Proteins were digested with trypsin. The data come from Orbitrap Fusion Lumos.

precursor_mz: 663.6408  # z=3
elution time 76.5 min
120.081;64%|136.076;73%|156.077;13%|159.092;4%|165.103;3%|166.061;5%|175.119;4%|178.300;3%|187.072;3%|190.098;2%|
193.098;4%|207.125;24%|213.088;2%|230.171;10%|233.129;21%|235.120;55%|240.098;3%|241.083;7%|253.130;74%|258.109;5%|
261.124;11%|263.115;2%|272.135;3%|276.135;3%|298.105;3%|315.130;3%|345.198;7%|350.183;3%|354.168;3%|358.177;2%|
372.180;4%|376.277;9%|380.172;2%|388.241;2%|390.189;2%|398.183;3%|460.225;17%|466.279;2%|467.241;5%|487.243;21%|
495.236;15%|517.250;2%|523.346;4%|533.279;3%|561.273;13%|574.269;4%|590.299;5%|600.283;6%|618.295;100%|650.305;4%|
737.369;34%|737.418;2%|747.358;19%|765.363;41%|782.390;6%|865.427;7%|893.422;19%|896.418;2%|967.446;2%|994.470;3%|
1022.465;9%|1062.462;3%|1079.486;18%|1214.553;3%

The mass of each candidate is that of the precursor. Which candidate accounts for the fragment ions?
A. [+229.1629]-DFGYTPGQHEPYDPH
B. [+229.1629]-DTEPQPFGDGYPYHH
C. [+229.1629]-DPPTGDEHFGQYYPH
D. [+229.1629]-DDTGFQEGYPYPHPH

D fits best. Match counts for b and y ions: 3 for A, 2 for B, 3 for C and 15 for D.

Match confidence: secure, 99%
Assignments: y1 +H 156.077, y2 +P 253.130, y3 +H 390.189, y4 +P 487.243, y5 +Y 650.305, y6 +P 747.358, y8 +GY 967.446, b1 +[+229.1629]-D 345.198, b2 +D 460.225, b3 +T 561.273, b4 +G 618.295, b5 +F 765.363, b6 +Q 893.422, b7 +E 1022.465, b8 +G 1079.486, y2-H2O 235.120, y3-H2O 372.180, b4-H2O 600.283, b8-NH3 1062.462, a3 533.279, a4 590.299, a5 737.369, a6 865.427, a7 994.470, int EG 187.072, int YP-CO 233.129, int QE-H2O 240.098, int QE 258.109, int YP 261.124, int FQ 276.135, int QEG 315.130, int PYP 358.177, int YPH 398.183, int PYPH 495.236, imm F 120.081, imm Y 136.076, intact tag 230.171